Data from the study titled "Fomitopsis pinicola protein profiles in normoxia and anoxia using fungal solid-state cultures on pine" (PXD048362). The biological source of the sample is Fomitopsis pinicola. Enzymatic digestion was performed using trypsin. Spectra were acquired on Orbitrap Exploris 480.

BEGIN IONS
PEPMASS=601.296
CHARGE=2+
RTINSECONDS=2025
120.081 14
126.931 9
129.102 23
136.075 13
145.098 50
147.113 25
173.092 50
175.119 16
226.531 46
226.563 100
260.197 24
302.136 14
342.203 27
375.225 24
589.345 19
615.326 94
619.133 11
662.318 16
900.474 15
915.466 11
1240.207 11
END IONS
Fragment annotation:
147.11	y1 +K
615.33	y5
173.09	b2 +TA
302.14	b3 +E
129.10	y1-18
145.10	a2
Match: TAEEGVPGWQK
Posterior probability: 90%
Other contenders: none
Modified residues: none; Molecular formula: C53H80N14O18; Theoretical neutral mass: 1200.5775 Da; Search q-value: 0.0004; Neutral mass: 1200.577 Da; Residues the ladder does not order: T1-A2, E4-V6, P7-Q10